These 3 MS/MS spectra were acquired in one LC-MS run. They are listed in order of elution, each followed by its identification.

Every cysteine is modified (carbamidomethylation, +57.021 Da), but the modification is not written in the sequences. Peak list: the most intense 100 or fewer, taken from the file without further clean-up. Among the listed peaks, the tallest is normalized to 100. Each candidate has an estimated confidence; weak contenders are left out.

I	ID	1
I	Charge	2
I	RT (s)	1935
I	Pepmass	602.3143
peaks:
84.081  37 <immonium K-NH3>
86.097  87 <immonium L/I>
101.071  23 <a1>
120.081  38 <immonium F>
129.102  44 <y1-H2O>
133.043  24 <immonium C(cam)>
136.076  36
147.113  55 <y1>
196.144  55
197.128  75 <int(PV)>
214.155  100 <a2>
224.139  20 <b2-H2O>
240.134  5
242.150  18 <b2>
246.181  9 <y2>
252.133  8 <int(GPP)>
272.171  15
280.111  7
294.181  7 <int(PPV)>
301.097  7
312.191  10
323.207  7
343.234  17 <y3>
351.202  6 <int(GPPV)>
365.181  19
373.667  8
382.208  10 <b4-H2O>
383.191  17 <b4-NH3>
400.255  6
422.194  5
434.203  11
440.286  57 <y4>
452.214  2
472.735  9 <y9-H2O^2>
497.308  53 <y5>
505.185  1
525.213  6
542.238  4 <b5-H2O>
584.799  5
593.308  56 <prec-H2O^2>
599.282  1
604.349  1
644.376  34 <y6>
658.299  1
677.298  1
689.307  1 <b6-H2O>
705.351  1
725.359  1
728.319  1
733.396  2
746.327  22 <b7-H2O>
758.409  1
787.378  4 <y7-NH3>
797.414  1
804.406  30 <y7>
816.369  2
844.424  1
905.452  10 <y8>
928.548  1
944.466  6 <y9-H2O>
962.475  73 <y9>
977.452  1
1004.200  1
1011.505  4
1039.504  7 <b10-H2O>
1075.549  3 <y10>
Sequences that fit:
1) QIGTCFGPPVK (99%)
Theoretical neutral mass: 1202.6118 Da; Residues whose order the peaks leave open: none

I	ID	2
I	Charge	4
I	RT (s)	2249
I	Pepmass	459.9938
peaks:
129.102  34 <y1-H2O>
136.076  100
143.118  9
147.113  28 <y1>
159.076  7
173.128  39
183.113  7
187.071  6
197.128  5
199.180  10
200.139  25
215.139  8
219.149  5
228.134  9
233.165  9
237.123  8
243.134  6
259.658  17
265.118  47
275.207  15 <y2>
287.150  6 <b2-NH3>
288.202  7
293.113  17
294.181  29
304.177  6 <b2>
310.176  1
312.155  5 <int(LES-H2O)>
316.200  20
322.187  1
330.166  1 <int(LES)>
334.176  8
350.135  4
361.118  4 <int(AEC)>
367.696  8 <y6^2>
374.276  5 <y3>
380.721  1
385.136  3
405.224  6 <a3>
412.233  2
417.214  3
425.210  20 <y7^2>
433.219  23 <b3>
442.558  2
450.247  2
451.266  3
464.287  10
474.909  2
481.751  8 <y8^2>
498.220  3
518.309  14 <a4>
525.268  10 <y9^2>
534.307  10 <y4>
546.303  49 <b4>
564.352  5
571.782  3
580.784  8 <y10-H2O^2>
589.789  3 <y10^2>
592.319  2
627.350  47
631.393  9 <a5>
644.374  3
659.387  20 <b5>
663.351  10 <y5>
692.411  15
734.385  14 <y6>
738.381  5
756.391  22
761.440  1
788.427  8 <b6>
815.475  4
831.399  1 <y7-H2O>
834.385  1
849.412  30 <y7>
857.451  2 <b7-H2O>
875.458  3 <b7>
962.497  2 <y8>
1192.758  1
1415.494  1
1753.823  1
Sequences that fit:
1) FRELLESLDAECVKK (99%)
Theoretical neutral mass: 1835.9451 Da; Residues whose order the peaks leave open: F1-R2

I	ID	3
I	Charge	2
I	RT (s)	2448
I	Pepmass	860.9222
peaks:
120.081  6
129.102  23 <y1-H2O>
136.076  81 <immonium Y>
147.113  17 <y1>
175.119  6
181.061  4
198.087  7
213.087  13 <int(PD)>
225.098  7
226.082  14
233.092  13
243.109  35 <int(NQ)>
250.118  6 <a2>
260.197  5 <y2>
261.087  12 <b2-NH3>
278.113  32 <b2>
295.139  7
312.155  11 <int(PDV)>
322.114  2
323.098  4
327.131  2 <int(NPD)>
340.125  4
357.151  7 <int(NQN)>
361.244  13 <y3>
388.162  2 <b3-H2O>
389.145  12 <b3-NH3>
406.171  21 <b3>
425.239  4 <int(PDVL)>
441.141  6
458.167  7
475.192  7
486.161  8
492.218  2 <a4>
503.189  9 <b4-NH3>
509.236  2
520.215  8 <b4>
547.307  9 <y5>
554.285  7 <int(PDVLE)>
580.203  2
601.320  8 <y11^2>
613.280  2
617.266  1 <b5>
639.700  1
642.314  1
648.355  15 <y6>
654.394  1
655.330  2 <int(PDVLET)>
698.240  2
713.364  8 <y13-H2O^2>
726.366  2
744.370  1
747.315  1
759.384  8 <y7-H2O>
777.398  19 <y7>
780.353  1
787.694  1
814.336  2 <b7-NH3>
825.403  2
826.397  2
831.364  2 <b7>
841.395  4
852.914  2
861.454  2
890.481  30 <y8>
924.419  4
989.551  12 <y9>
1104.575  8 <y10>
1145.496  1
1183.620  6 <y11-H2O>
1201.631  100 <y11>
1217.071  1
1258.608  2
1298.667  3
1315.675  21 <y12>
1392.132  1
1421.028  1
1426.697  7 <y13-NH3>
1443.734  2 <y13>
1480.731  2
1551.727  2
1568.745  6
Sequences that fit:
1) YNQNPDVLETADTLK (99%)
Theoretical neutral mass: 1719.8315 Da; Residues whose order the peaks leave open: Y1-N2, A11-D12

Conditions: The sample was obtained from Capra hircus. Rumen fluid bead-beaten in SDS/DTT lysis buffer, short SDS-PAGE clean-up, in-gel trypsin digestion, C18 ZipTip; nano-LC-MS/MS on Q Exactive HF, label-free quantification (FragPipe/MSFragger, IonQuant). The sample: material: rumen fluid. Cleaved with trypsin. Recorded on Q Exactive HF.